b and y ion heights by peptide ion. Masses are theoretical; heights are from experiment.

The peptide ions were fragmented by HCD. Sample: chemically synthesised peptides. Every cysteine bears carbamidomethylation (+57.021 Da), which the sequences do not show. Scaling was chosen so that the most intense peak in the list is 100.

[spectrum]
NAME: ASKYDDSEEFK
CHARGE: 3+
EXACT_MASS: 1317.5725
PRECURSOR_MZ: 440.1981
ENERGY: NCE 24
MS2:
147.113 = 13% y1
159.076 = 9% b2
212.116 = 1% y3^2
276.637 = 1% y4^2
283.134 = 4% b5^2
287.171 = 2% b3
294.181 = 29% y2
320.153 = 6% y5^2
340.648 = 10% b6^2
377.666 = 1% y6^2
384.164 = 4% b7^2
423.224 = 18% y3
435.180 = 1% y7^2
448.685 = 1% b8^2
450.235 = 3% b4
513.207 = 1% b9^2
516.711 = 1% y8^2
552.266 = 31% y4
565.262 = 9% b5
580.759 = 32% y9^2
624.275 = 100% y10^2
639.298 = 29% y5
680.289 = 17% b6
754.325 = 9% y6
767.321 = 4% b7
869.352 = 9% y7
896.363 = 2% b8
1025.406 = 1% b9
1032.416 = 24% y8

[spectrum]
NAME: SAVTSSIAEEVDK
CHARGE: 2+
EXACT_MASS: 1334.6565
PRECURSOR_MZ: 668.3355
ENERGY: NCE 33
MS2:
147.113 = 13% y1
159.076 = 94% b2
258.145 = 54% b3
262.140 = 32% y2
359.193 = 34% b4
361.208 = 30% y3
402.211 = 1% y7^2
446.225 = 3% b5
489.243 = 1% y9^2
490.251 = 32% y4
533.257 = 2% b6
539.767 = 1% y10^2
619.293 = 28% y5
690.330 = 72% y6
717.378 = 1% b8
803.415 = 28% y7
890.447 = 46% y8
977.479 = 79% y9
1078.526 = 100% y10
1177.595 = 14% y11

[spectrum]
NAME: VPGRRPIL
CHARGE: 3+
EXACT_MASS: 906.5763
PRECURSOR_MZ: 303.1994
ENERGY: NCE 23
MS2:
132.102 = 1% y1
342.239 = 1% y3
356.235 = 3% y6^2
388.748 = 1% b7^2
404.761 = 100% y7^2
498.340 = 1% y4

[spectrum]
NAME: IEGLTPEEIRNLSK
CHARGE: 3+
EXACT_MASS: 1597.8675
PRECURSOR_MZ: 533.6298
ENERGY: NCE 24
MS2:
147.113 = 1% y1
234.145 = 1% y2
243.134 = 21% b2
300.155 = 3% b3
365.732 = 1% y6^2
413.239 = 1% b4
430.253 = 1% y7^2
514.287 = 1% b5
543.301 = 15% y9^2
593.825 = 15% y10^2
617.373 = 1% y5
650.367 = 3% y11^2
678.878 = 100% y12^2
730.457 = 1% y6
743.399 = 38% y13^2
1085.595 = 4% y9
1186.643 = 1% y10

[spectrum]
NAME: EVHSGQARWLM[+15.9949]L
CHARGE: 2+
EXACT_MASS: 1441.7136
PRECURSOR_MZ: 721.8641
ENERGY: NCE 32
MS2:
132.102 = 1% y1
229.118 = 4% b2
279.137 = 22% y2
366.177 = 68% b3
392.221 = 5% y3
433.217 = 1% b8^2
453.209 = 13% b4
526.257 = 7% b9^2
582.799 = 12% b10^2
607.809 = 100% y10^2
638.289 = 9% b6
656.317 = 16% b11^2
657.343 = 10% y11^2
709.326 = 2% b7
734.402 = 8% y5
805.439 = 14% y6
865.427 = 6% b8
933.497 = 10% y7
990.519 = 52% y8
1051.507 = 2% b9
1077.551 = 82% y9
1164.591 = 8% b10
1214.610 = 12% y10

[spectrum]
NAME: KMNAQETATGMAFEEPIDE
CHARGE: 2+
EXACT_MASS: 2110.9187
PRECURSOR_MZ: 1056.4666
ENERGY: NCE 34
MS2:
148.060 = 4% y1
263.087 = 25% y2
376.171 = 10% y3
473.224 = 100% y4
573.281 = 5% b5
582.263 = 3% b11^2
602.267 = 7% y5
617.781 = 4% b12^2
702.324 = 9% b6
803.372 = 7% b7
874.409 = 10% b8
975.456 = 11% b9
1032.478 = 16% b10
1163.518 = 9% b11
1234.555 = 20% b12

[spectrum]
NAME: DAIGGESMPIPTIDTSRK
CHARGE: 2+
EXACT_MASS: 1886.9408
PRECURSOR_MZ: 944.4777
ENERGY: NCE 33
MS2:
187.071 = 3% b2
357.177 = 14% b4
491.294 = 18% y4
543.241 = 4% b6
564.325 = 4% y10^2
606.321 = 13% y5
794.904 = 3% y15^2
917.505 = 76% y8
1030.589 = 4% y9
1127.642 = 100% y10
1258.682 = 6% y11
1345.714 = 13% y12
1588.800 = 6% y15

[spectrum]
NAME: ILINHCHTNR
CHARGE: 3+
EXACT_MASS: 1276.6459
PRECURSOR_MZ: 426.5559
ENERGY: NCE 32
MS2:
175.119 = 27% y1
227.175 = 37% b2
289.162 = 11% y2
344.153 = 12% y5^2
390.210 = 29% y3
412.683 = 87% y6^2
469.704 = 90% y7^2
526.246 = 77% y8^2
527.268 = 70% y4
582.788 = 73% y9^2
687.299 = 100% y5
824.358 = 46% y6
938.401 = 35% y7

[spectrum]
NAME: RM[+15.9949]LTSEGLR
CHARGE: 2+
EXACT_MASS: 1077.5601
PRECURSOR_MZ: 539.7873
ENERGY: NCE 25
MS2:
175.119 = 59% y1
304.144 = 3% b2
345.224 = 100% y3
396.189 = 4% b7^2
417.228 = 3% b3
452.731 = 4% b8^2
461.737 = 3% y8^2
518.276 = 18% b4
561.299 = 5% y5
605.308 = 5% b5
662.347 = 3% y6
734.350 = 58% b6
775.431 = 6% y7
791.372 = 18% b7
904.456 = 33% b8
922.466 = 21% y8

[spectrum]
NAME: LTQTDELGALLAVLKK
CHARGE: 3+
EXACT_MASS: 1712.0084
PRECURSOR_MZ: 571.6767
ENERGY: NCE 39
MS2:
147.113 = 41% y1
215.139 = 46% b2
275.208 = 77% y2
388.292 = 63% y3
392.786 = 4% y7^2
487.360 = 52% y4
558.397 = 100% y5
559.272 = 5% b5
635.392 = 5% y12^2
671.481 = 71% y6
685.916 = 6% y13^2
688.315 = 14% b6
784.565 = 36% y7
855.603 = 18% y8
858.420 = 5% b8
912.624 = 90% y9
929.457 = 6% b9
1025.708 = 30% y10
1154.751 = 13% y11
1269.778 = 12% y12
1370.825 = 13% y13